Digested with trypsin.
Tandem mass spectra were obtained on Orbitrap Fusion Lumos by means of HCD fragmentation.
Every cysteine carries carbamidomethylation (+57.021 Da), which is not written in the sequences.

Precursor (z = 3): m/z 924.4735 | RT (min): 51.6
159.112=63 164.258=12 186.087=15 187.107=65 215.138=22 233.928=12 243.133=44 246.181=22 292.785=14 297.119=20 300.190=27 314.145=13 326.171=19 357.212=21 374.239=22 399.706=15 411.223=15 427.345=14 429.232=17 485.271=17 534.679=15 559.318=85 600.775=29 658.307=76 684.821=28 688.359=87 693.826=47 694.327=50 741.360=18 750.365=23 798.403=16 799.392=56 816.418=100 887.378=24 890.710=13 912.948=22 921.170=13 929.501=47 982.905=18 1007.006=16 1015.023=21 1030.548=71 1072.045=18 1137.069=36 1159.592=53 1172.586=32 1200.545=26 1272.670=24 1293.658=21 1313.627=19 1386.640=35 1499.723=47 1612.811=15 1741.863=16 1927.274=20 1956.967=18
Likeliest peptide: SVLEAENSAEREALLETLQEGQQVK
Posterior probability: 99%
Close rivals: none
Calculated monoisotopic mass: 2770.3985 Da
Intensity explained: 77%
Bonds covered: 16 of 24
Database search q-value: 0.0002
Fragment annotation:
159.112=63[a2] 164.258=12[?] 186.087=15[internal GQ] 187.107=65[b2] 215.138=22[internal TL] 233.928=12[?] 243.133=44[internal LE] 246.181=22[y2] 292.785=14[?] 297.119=20[?] 300.190=27[b3] 314.145=13[internal GQQ] 326.171=19[?] 357.212=21[y3-NH3] 374.239=22[y3] 399.706=15[y7-H2O 2+] 411.223=15[b4-H2O] 427.345=14[?] 429.232=17[b4] 485.271=17[y4-NH3] 534.679=15[?] 559.318=85[y5] 600.775=29[?] 658.307=76[b12 2+] 684.821=28[b13-H2O 2+] 688.359=87[y6] 693.826=47[b13 2+] 694.327=50[b13 2+ M+1] 741.360=18[b14-H2O 2+] 750.365=23[b14 2+] 798.403=16[y7-H2O] 799.392=56[y7-NH3] 816.418=100[y7] 887.378=24[?] 890.710=13[?] 912.948=22[b17-H2O 2+] 921.170=13[?] 929.501=47[y8] 982.905=18[?] 1007.006=16[?] 1015.023=21[y18 2+] 1030.548=71[y9] 1072.045=18[y19 2+] 1137.069=36[?] 1159.592=53[y10] 1172.586=32[?] 1200.545=26[?] 1272.670=24[y11] 1293.658=21[?] 1313.627=19[?] 1386.640=35[b13] 1499.723=47[b14] 1612.811=15[b15] 1741.863=16[b16] 1927.274=20[?] 1956.967=18[?]